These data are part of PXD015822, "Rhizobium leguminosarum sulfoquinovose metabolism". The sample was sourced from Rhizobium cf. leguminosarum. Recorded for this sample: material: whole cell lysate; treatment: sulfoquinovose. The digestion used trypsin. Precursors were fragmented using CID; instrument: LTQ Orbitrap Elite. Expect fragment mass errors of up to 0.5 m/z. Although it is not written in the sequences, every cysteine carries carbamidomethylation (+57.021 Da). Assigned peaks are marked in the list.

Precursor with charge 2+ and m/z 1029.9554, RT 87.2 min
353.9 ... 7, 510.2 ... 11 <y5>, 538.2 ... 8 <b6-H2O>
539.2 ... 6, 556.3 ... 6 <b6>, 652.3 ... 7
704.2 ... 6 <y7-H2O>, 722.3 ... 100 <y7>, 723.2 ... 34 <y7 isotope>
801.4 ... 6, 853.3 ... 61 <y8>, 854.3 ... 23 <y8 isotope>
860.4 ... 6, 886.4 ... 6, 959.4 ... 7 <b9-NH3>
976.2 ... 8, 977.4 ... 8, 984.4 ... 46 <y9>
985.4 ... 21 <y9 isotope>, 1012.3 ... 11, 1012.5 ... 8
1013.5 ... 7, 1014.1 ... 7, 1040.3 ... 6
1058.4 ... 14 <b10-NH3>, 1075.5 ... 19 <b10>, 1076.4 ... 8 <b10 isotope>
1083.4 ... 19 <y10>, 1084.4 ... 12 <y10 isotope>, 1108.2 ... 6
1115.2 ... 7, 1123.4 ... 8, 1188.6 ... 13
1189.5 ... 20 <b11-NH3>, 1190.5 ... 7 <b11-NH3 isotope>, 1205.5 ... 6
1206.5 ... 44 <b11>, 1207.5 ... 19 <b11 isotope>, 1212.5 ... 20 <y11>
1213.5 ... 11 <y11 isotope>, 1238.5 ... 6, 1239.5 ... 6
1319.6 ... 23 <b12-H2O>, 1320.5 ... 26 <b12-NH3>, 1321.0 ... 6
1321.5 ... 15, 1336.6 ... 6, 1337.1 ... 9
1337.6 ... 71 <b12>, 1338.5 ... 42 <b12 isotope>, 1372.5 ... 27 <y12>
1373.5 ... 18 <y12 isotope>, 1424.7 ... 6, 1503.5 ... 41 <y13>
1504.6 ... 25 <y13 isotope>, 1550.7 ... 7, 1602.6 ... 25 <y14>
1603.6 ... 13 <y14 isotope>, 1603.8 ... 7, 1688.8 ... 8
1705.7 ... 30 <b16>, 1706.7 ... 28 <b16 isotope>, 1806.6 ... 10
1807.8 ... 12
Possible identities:
- TNGALVMCEVMMPDGVTPH: 99%
Modified residues: only the fixed ones
Calculated monoisotopic mass: 2057.9043 Da
Error: -3.9 ppm
Bonds covered: 10 of 18
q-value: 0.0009
Termini: one end was not made by the enzyme
Order not fixed by the main ion series: T1-L5, P13-D14, G15-V16, T17-H19